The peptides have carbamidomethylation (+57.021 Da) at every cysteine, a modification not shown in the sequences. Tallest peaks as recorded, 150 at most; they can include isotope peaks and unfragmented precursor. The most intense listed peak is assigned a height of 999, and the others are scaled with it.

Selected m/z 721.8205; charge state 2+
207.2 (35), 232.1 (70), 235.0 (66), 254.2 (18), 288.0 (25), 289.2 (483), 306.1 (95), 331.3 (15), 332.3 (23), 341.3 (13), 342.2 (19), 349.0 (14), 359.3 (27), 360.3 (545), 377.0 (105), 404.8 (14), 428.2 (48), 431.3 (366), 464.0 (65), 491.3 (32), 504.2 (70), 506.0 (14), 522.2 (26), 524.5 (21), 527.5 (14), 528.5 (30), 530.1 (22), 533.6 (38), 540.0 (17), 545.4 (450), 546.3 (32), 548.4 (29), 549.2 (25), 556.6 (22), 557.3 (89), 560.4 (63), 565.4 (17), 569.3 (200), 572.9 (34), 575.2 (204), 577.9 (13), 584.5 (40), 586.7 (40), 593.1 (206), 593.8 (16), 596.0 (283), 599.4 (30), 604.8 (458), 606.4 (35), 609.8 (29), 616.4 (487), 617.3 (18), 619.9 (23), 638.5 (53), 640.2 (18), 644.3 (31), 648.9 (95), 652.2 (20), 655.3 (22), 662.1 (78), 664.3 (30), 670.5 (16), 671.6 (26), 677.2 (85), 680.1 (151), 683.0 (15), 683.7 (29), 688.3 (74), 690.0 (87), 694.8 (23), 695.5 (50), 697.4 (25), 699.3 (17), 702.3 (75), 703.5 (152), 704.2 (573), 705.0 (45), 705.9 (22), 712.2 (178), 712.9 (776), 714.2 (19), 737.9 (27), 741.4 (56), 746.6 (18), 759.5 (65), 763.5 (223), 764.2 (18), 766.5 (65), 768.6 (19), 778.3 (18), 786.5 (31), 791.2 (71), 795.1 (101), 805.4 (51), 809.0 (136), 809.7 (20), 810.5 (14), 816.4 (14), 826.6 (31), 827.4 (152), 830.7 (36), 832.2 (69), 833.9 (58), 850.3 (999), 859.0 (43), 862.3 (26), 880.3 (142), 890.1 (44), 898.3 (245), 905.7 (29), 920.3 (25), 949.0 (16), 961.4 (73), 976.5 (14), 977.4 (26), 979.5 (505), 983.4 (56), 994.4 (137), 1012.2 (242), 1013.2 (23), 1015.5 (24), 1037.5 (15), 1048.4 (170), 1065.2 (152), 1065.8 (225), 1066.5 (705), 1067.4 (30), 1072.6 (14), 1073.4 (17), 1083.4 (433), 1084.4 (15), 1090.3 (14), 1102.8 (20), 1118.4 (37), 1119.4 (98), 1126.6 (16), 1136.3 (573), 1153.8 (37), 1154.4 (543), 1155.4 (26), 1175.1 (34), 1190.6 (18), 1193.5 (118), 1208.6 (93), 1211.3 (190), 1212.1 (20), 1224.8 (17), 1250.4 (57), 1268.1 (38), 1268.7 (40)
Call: SFAASESM(+15.99)ANAAGGR [0.99]
PTMs: oxidation on M8
Calculated monoisotopic mass: 1441.6256 Da
Explained intensity: 65%
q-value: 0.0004
Fragment matches:
a2: 207.2
y2: 232.1
b2: 235.0
y3: 289.2
b3: 306.1
b4-H2O: 359.3
y4: 360.3
b4: 377.0
y5: 431.3
y6: 545.4
y6 isotope: 546.3
y12++: 569.3
b6-H2O: 575.2
b6: 593.1
y13-H2O++: 596.0
y7-NH3: 599.4
y13++: 604.8
y7: 616.4
y7 isotope: 617.3
b7: 680.1
parent-H2O++: 712.9
y8: 763.5
b8: 827.4
y9: 850.3
b9-H2O: 880.3
b9: 898.3
y10-H2O: 961.4
y10: 979.5
b10-H2O: 994.4
b10: 1012.2
b10 isotope: 1013.2
y11-H2O: 1048.4
y11: 1066.5
y11 isotope: 1067.4
b11: 1083.4
b11 isotope: 1084.4
b12: 1154.4
b12 isotope: 1155.4
b13-H2O: 1193.5
y13: 1208.6
b13: 1211.3
b14-H2O: 1250.4

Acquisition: organism=Trichonephila clavipes. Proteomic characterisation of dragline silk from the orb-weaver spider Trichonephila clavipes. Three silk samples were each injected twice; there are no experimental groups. Conditions of this sample: material: dragline silk. The protease here was trypsin. The measurements were made on LTQ Orbitrap. Fragment masses are of low resolution, good to about 0.5 m/z.